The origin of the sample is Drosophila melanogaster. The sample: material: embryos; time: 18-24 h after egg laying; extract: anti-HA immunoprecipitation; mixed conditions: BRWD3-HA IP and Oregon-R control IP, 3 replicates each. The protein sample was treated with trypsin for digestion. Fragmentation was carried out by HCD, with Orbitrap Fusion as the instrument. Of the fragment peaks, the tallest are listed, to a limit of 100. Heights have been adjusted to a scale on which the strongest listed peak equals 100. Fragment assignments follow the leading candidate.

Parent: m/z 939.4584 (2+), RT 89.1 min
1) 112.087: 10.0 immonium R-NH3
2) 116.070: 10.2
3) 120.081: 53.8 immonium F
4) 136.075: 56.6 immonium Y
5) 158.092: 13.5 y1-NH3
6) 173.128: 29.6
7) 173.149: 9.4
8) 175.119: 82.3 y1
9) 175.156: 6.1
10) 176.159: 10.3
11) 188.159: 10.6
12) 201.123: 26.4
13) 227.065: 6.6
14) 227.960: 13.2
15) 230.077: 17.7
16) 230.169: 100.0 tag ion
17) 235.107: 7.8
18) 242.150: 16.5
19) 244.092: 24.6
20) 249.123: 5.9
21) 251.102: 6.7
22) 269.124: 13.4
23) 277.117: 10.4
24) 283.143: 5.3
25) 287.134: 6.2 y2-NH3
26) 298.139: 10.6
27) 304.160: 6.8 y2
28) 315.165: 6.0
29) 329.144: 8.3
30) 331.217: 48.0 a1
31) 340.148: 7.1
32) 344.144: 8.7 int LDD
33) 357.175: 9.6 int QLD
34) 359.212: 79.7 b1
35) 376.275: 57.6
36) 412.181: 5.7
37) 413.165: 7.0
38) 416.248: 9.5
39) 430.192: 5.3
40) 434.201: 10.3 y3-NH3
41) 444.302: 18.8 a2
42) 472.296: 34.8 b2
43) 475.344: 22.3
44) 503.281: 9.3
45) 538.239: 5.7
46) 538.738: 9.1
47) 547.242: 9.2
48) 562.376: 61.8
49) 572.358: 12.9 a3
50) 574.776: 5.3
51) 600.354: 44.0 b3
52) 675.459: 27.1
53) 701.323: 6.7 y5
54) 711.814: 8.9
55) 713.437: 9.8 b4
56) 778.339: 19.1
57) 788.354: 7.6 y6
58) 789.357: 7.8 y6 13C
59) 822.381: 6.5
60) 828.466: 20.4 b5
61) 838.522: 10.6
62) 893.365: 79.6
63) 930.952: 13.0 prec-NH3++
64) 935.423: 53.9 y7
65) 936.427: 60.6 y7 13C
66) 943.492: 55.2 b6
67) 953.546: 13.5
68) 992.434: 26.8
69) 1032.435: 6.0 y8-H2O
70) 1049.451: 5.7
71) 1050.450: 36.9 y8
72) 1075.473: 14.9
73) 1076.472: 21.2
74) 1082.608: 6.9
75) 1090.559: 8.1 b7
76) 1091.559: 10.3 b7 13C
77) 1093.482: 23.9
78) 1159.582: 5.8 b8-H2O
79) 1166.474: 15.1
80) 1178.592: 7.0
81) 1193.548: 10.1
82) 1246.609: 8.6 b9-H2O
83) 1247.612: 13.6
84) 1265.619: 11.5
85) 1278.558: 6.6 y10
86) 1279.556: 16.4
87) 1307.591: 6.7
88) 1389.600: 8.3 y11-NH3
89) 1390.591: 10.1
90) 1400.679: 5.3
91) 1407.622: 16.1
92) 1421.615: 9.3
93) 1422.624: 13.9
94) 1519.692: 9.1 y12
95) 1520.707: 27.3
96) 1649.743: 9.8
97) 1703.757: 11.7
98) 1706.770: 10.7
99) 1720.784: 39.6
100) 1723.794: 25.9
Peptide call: (tmt)-ELQLDDFSSYFER (99%)
Mods: a TMT 6/10/11-plex tag on the N-terminus
Formula: C82[13C]4H125N18[15N]O28
Mass error: -1.3 ppm
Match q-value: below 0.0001
Organism: Drosophila melanogaster
Neutral mass: 1876.902 Da